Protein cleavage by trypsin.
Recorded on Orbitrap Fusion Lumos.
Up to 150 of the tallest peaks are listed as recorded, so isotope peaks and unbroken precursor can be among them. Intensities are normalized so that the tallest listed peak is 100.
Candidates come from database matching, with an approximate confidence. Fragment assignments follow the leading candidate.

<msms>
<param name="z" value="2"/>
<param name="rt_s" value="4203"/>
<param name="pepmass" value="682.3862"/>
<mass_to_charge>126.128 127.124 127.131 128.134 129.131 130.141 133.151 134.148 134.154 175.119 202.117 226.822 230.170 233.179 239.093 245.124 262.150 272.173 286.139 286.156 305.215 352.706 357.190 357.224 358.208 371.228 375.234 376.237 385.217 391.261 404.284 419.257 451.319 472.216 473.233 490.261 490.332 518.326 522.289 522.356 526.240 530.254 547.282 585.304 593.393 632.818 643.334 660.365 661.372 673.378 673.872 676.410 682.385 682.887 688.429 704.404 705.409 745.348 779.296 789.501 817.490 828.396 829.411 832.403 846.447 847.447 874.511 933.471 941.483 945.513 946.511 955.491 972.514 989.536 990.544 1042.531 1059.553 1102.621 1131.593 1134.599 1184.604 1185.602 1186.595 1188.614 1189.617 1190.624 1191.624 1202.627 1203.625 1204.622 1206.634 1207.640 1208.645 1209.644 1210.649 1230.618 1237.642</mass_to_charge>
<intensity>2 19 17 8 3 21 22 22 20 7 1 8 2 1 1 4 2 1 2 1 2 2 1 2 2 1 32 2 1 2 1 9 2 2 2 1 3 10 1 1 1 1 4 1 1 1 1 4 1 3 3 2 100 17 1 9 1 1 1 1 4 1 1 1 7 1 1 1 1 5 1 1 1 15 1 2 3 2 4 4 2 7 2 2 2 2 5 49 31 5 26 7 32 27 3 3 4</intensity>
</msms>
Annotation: 175.12 -> y1 +R | 262.15 -> y2 +S | 375.23 -> y3 +I | 490.26 -> y4 +D | 547.28 -> y5 +G | 660.37 -> y6 +L | 846.45 -> y7 +W | 945.51 -> y8 +V | 419.26 -> b1 +[TMTpro]-N | 518.33 -> b2 +V | 704.40 -> b3 +W | 817.49 -> b4 +L | 874.51 -> b5 +G | 989.54 -> b6 +D | 1102.62 -> b7 +I | 245.12 -> y2-NH3 | 357.22 -> y3-H2O | 358.21 -> y3-NH3 | 473.23 -> y4-NH3 | 530.25 -> y5-NH3 | 643.33 -> y6-NH3 | 829.41 -> y7-NH3 | 972.51 -> b6-NH3 | 391.26 -> a1 | 490.33 -> a2 | 676.41 -> a3 | 673.38 -> parent-H2O 2+ | 673.87 -> parent-NH3 2+ | 682.39 -> parent 2+ | 286.14 -> int(LGD) | 286.16 -> int(VW) | 357.19 -> int(WLG) | 472.22 -> int(WLGD) | 305.22 -> cleaved tag | 126.13 -> reporter | 127.12 -> reporter | 127.13 -> reporter | 128.13 -> reporter | 129.13 -> reporter | 130.14 -> reporter | 133.15 -> reporter | 134.15 -> reporter | 134.15 -> reporter | 376.24 -> y3 iso1 | 661.37 -> y6 iso1 | 682.89 -> parent 2+ iso1 | 705.41 -> b3 iso1 | 847.45 -> y7 iso1 | 946.51 -> y8 iso1 | 990.54 -> b6 iso1
Assignment: [TMTpro]-NVWLGDISR [very strong]
Mods: a TMTpro tag on the N-terminus | Calculated mass: 1362.7580 Da | Precursor mass error: -0.1 ppm | Backbone bonds with an ion: 8 of 8 | Measured neutral mass: 1362.758 Da | Residues the ladder does not order: none